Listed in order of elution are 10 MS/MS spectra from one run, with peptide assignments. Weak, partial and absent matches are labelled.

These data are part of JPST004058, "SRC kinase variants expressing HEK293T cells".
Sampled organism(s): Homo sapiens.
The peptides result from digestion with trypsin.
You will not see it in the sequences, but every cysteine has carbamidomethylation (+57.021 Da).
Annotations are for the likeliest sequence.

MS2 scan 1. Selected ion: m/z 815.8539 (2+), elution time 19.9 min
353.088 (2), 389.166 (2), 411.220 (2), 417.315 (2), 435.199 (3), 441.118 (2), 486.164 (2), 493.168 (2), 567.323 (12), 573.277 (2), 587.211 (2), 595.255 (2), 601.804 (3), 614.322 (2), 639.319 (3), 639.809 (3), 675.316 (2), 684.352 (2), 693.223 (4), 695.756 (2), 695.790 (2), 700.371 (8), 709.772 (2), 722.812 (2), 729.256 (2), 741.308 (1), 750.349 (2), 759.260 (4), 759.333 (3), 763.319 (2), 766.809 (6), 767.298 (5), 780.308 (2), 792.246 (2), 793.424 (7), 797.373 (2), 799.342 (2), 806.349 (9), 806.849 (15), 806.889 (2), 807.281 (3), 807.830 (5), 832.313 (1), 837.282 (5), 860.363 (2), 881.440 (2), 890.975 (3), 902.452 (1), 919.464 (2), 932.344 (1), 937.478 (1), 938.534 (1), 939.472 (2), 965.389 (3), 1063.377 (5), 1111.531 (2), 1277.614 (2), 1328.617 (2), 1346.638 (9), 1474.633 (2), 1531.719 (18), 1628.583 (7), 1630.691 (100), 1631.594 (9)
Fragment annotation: 700.371 (y6) | 902.452 (y8 +MA) | 573.277 (y10 2+ +EN) | 486.164 (b3 +EIY[+79.9663]) | 729.256 (b5 +EN) | 806.849 (precursor-H2O 2+) | 1630.691 (precursor)
Peptide call: EIY[+79.9663]ENMAPGENKR
Estimated confidence: 0.50
Close rivals: GQS[+79.9663]PAGDGSPEPPTPR at M+1 0.15; something else 0.35
The fragments do not clearly separate these candidates.

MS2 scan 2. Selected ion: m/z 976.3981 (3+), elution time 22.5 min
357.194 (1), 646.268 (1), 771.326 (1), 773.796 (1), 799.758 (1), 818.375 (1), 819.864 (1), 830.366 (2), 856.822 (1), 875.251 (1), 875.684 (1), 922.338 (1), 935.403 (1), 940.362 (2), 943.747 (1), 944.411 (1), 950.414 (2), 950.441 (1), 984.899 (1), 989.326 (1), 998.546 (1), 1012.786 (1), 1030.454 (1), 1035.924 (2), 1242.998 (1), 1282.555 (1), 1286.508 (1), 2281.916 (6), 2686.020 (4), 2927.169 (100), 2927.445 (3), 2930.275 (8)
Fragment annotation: 984.899 (y17 2+) | 2281.916 (y20 +PDT) | 2686.020 (y24) | 646.268 (b6) | 1030.454 (b20-H3PO4 2+) | 943.747 (precursor-H3PO4 3+) | 2927.169 (precursor)
Peptide call: LQDSSDPDTGSEEEGSSRLS[+79.9663]PPHS[+79.9663]PR
Estimated confidence: 0.25
Close rivals: LQDSSDPDTGSEEEGSS[+79.9663]RLSPPHS[+79.9663]PR 0.10; LQDSSDPDTGS[+79.9663]EEEGSSRLSPPHS[+79.9663]PR 0.05; LQDSSDPDTGSEEEGS[+79.9663]SRLSPPHS[+79.9663]PR 0.05; something else 0.55
Same sequence; the site is what is uncertain.

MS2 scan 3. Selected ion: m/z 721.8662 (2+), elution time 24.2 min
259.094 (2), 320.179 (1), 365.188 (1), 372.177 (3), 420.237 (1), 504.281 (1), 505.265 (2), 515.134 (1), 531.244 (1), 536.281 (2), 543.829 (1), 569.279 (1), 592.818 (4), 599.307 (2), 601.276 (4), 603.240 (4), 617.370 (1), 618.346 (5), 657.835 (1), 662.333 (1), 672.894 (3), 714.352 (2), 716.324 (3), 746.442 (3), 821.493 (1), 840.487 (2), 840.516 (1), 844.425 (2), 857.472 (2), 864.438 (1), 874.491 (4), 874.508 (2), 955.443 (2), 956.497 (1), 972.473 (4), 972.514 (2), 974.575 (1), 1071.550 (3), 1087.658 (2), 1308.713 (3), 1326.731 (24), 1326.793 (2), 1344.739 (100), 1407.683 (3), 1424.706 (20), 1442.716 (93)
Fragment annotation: 603.240 (y5) | 716.324 (y6 +L) | 844.425 (y7 +K) | 972.473 (y8 +Q) | 1071.550 (y9 +V) | 536.281 (y9 2+) | 592.818 (y10 2+ +L) | 259.094 (b2 +EE) | 372.177 (b3 +L) | 599.307 (b5 +VQ) | 840.487 (b7 +KL) | 505.265 (y5-H3PO4) | 618.346 (y6-H3PO4) | 746.442 (y7-H3PO4) | 874.491 (y8-H3PO4) | 955.443 (y8-NH3) | 543.829 (y10-H3PO4 2+) | 1442.716 (precursor)
Peptide call: EELVQKLS[+79.9663]STTK
Estimated confidence: 0.35
Close rivals: EELVQKLSS[+79.9663]TTK 0.25; EELVQKLSSTT[+79.9663]K 0.15; EELVQKLSST[+79.9663]TK 0.15
Same sequence; the site is what is uncertain.

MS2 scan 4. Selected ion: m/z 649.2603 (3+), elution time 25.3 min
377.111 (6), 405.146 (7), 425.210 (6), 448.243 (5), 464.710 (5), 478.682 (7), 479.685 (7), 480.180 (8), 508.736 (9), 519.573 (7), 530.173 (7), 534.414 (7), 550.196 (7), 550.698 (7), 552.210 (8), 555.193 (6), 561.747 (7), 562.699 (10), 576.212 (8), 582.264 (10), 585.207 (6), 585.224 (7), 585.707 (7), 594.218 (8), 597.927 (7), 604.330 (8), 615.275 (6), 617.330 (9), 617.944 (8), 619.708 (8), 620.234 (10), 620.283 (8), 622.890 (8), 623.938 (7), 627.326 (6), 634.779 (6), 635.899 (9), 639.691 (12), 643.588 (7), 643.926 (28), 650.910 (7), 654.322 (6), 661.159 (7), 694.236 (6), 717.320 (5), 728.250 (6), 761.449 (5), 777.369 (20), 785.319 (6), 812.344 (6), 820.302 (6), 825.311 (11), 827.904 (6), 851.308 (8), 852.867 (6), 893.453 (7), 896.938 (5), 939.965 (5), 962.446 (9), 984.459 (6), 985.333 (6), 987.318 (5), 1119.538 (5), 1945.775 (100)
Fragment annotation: 617.330 (y5) | 777.369 (y6 +C) | 962.446 (y8 +NA) | 561.747 (y9 2+ +C) | 585.207 (b10 2+) | 643.588 (precursor-NH3 3+) | 1945.775 (precursor) | 585.707 (b10 2+ iso1)
Peptide call: DGTGHY[+79.9663]LCNACGLYHK
Estimated confidence: 0.85
Close rivals: something else 0.15
Modified residues: phosphorylation on Y6

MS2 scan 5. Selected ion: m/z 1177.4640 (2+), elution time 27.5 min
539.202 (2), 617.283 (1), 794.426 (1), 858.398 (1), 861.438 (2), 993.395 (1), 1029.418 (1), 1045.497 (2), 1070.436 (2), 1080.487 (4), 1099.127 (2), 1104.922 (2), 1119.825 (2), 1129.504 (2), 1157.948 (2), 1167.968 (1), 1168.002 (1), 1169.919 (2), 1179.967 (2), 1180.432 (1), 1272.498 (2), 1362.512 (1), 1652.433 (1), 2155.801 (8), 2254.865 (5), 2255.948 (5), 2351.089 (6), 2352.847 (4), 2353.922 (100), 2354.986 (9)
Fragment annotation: 861.438 (y7) | 2155.801 (y18) | 2254.865 (y19 +V) | 858.398 (b8) | 1045.497 (y9-H3PO4) | 1029.418 (y18-H3PO4 2+) | 2353.922 (precursor)
Peptide call: VVPGQFDDADS[+79.9663]S[+79.9663]DSENRDLK
Estimated confidence: 0.80
Close rivals: VVPGQFDDADS[+79.9663]SDS[+79.9663]ENRDLK 0.05
Same sequence; the site is what is uncertain.
Protein: Serine/threonine-protein kinase RIO1 (RIOK1, Q9BRS2)
Protein positions: 11-30

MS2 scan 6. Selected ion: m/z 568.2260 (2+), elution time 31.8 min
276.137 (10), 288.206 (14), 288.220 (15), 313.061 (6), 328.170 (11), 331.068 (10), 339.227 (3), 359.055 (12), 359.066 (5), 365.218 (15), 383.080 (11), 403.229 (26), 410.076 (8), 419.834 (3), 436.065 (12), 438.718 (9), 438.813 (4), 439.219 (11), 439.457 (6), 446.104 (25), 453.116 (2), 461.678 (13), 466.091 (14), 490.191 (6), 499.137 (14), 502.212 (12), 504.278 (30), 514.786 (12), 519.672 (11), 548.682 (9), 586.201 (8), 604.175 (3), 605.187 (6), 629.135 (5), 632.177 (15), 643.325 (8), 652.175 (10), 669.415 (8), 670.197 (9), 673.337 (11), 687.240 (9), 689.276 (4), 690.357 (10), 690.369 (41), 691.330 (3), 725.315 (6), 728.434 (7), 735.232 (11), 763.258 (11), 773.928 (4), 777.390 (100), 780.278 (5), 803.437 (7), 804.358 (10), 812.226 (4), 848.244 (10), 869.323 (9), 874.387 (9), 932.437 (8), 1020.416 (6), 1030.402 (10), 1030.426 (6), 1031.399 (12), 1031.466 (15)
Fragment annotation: 288.206 (y2 +IR) | 403.229 (y3 +D) | 504.278 (y4 +T) | 690.357 (y5 +W) | 777.390 (y6 +S) | 1020.416 (y7 +Y[+79.9663]) | 359.066 (b2 +DY[+79.9663]) | 446.104 (b3 +S) | 632.177 (b4 +W) | 848.244 (b6 +TD) | 673.337 (y5-NH3) | 331.068 (a2) | 490.191 (int(SWTD))
Peptide call: DY[+79.9663]SWTDIR
Estimated confidence: 0.99
Close rivals: n/a
Modified residues: phosphorylation on Y2
Protein: Kelch-like protein 7 (KLHL7, Q8IXQ5)
Protein positions: 313-320

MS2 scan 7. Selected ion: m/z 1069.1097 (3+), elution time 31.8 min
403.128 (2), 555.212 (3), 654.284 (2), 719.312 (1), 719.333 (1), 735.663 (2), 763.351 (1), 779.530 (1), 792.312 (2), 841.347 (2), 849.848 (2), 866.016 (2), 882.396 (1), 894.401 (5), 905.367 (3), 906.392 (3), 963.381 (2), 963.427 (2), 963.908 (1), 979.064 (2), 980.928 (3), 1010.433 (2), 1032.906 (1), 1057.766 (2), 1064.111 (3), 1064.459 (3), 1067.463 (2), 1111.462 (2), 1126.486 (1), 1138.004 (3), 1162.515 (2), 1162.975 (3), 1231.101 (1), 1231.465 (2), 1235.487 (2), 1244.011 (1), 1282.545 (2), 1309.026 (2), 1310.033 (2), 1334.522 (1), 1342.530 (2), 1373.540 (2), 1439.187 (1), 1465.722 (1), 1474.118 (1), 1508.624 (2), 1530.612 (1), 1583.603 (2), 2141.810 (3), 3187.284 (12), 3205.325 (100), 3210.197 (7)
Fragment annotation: 719.312 (y6) | 882.396 (y7 +Y) | 1067.463 (y9 +NA) | 1282.545 (y12 +GTG) | 980.928 (y18 2+) | 1138.004 (y22 2+) | 841.347 (b15 2+) | 905.367 (b16 2+ +Q) | 1244.011 (b23 2+) | 1032.906 (b19-NH3 2+) | 1235.487 (b23-NH3 2+) | 3205.325 (precursor)
Peptide call: YCGHLY[+79.9663]GLGSGSSYVQNGTGNAYEEEANK
Estimated confidence: 0.75
Close rivals: Y[+79.9663]CGHLYGLGSGSSYVQNGTGNAYEEEANK 0.10; something else 0.15
Same sequence; the site is what is uncertain.
Protein: CCR4-NOT transcription complex subunit 7 (CNOT7, Q9UIV1)
Protein positions: 255-283

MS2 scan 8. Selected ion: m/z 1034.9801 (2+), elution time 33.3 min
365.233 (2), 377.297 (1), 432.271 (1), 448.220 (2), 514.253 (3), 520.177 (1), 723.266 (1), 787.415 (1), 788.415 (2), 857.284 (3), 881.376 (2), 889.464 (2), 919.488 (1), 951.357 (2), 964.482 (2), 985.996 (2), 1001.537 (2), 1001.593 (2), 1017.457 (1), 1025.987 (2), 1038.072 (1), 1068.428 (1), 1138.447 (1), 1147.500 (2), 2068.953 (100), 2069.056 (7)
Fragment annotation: 432.271 (y3 +TRR) | 787.415 (y6 +PEE) | 1001.537 (y8 +LT) | 514.253 (b5) | 1068.428 (b9) | 985.996 (precursor-H3PO4 2+) | 1025.987 (precursor-H2O 2+)
Peptide call: AALEEVY[+79.9663]PDLTPEETRR
Estimated confidence: 0.90
Close rivals: n/a
Modified residues: phosphorylation on Y7
Protein: 5'-3' exoribonuclease 2 (XRN2, Q9H0D6)
Protein positions: 660-676

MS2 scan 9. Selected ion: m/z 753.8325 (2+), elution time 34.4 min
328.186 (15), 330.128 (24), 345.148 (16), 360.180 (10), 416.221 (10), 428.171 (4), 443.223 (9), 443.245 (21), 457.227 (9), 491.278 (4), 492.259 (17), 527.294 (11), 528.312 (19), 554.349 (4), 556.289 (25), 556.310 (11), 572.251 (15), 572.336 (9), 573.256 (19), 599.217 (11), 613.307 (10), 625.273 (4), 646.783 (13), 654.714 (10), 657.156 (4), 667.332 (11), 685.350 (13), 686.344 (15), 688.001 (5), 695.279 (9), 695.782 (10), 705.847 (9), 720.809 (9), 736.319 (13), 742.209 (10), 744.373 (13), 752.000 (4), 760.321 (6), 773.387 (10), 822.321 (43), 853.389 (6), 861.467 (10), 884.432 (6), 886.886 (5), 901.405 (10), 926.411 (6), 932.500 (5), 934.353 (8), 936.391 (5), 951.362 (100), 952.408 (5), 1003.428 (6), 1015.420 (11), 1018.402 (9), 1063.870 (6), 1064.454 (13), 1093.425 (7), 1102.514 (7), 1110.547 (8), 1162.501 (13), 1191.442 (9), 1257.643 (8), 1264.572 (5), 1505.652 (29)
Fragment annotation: 492.259 (y4) | 822.321 (y6 +SY[+79.9663]) | 951.362 (y7 +E) | 1064.454 (y8 +L) | 646.783 (y10 2+ +DL) | 330.128 (b3 +VDD) | 556.289 (b5 +LL) | 685.350 (b6 +E) | 934.353 (y7-NH3) | 695.279 (y11-H2O 2+) | 695.782 (y11-NH3 2+) | 667.332 (b6-H2O) | 457.227 (int(DDLL))
Peptide call: VDDLLESY[+79.9663]M[+15.9949]GIR
Estimated confidence: 0.98
Close rivals: n/a
Modified residues: phosphorylation on Y8 and oxidation on M9

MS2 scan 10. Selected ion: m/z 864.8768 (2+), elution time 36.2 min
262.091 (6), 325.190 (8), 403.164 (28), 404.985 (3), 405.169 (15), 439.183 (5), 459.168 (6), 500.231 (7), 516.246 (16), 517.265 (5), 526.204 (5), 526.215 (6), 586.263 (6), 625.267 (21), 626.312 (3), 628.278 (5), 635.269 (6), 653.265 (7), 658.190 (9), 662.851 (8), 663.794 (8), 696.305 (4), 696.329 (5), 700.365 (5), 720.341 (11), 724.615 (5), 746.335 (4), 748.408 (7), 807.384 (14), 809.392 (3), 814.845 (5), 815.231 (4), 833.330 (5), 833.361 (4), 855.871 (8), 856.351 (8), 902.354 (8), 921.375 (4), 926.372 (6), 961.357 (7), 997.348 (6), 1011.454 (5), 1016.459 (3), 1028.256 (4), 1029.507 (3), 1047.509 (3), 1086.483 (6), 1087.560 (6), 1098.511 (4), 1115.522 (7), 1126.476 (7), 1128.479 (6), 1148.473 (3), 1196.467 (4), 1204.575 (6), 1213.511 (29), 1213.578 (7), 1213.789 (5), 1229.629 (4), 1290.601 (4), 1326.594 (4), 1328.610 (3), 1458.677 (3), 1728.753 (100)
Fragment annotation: 526.204 (y4) | 625.267 (y5 +V) | 696.305 (y6 +A) | 809.392 (y7 +L) | 1011.454 (y9 +DS) | 1126.476 (y10 +D) | 1213.511 (y11 +S) | 1326.594 (y12 +L) | 663.794 (y12 2+) | 720.341 (y13 2+ +L) | 403.164 (b3 +CEL) | 516.246 (b4 +L) | 833.330 (b7 +SDD) | 1290.601 (b12) | 1115.522 (y11-H3PO4) | 1196.467 (y11-NH3) | 902.354 (b8-H2O) | 1086.483 (b10-H2O) | 262.091 (a2) | 855.871 (precursor-H2O 2+) | 856.351 (precursor-NH3 2+) | 1728.753 (precursor)
Peptide call: CELLSDDSLAVSS[+79.9663]PR
Estimated confidence: 0.85
Close rivals: CELLSDDSLAVS[+79.9663]SPR 0.15
Same sequence; the site is what is uncertain.
Modified residues: phosphorylation on S13
Protein: Acylamino-acid-releasing enzyme (APEH, P13798)
Protein positions: 292-306